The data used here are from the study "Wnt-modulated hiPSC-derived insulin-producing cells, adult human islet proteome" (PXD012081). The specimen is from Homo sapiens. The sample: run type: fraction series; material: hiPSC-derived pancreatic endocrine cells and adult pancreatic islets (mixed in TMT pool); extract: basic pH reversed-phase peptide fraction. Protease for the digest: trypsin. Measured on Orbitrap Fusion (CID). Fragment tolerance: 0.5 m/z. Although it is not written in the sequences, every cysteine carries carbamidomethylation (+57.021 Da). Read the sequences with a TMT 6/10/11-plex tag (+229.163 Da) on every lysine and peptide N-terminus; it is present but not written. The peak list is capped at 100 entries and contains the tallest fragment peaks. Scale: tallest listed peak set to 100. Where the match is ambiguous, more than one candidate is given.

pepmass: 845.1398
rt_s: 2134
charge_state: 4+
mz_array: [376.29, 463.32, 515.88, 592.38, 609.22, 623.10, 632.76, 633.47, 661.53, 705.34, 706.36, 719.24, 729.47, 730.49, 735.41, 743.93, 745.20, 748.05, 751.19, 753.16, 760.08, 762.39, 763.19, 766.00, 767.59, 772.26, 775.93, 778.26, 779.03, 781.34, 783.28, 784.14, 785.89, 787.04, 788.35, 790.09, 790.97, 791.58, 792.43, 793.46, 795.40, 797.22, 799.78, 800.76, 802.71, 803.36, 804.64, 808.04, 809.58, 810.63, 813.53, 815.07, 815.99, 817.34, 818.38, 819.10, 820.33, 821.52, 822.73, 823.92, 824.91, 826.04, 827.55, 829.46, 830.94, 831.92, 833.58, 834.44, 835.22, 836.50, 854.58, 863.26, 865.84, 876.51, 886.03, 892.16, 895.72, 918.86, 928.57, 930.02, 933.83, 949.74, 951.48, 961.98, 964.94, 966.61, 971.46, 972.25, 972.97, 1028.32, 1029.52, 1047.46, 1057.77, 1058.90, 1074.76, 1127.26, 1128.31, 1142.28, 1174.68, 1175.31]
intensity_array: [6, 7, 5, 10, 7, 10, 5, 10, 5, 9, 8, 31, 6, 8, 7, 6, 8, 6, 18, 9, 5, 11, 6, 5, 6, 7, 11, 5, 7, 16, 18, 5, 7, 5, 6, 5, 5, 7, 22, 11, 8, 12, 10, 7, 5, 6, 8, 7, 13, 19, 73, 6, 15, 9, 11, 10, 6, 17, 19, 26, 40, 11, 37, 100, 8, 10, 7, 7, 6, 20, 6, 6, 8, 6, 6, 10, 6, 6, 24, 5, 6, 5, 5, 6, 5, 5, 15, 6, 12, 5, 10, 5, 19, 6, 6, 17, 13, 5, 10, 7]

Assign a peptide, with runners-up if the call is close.
YCTETSGVHGDSPYGSGTM[+15.9949]DTHSLESK [secure, 99%]

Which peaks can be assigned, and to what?
376.29 [y(1)], 463.32 [y(2)], 592.38 [y(3)], 705.34 [y(4)], 792.43 [y(5)], 1057.77 [y(18) 2+], 751.19 [y(19) 3+], 783.28 [b(4)], 1028.32 [b(7)], 719.24 [b(11) 2+], 762.39 [b(12) 2+], 1174.68 [b(20) 2+], 971.46 [b(6) or y(16) 2+], 784.14 [b(4) isotope], 793.46 [y(5) isotope]

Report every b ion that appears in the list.
b4, b7, b11, b12 and b20.

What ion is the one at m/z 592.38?
Ion: y(3). m/z: 592.38. Corresponds to the last 3 residues (ESK), charge 1+.

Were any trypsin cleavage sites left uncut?
No.